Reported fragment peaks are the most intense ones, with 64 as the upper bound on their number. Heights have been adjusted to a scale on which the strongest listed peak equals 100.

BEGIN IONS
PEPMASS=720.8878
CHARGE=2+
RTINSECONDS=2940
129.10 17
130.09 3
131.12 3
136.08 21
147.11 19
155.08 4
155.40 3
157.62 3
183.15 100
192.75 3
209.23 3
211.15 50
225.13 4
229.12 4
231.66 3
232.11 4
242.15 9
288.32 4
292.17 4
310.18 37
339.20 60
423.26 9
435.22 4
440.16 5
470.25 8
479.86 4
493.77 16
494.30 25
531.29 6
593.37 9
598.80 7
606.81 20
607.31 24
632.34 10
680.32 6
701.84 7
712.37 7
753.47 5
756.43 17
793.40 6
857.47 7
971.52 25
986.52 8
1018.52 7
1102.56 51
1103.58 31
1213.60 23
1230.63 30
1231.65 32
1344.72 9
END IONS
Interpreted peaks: 147.11 [y1 +K], 310.18 [y2 +Y], 423.26 [y3 +L], 494.30 [y4 +A], 593.37 [y5 +V], 756.43 [y6 +Y], 857.47 [y7 +T], 971.52 [y8 +N], 1102.56 [y9 +M], 1230.63 [y10 +Q], 211.15 [b2 +PL], 339.20 [b3 +Q], 470.25 [b4 +M], 1018.52 [b9], 129.10 [y1-18], 130.09 [y1-17], 292.17 [y2-18], 1213.60 [y10-17], 606.81 [y10-18^2+], 607.31 [y10-17^2+], 183.15 [a2], 712.37 [precursor-17^2+], 242.15 [int. LQ], 435.22 [int. TYVA], 136.08 [imm Y]
ID: PLQMNTYVALYK 99%
Mods: none | Molecular formula: C67H105N15O18S | Cleavages seen: 10 of 11 | Species: Homo sapiens | Neutral mass: 1439.761 Da | Residues the ladder does not order: P1-L2

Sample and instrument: Organism: Homo sapiens. MS2 fragmentation method: HCD.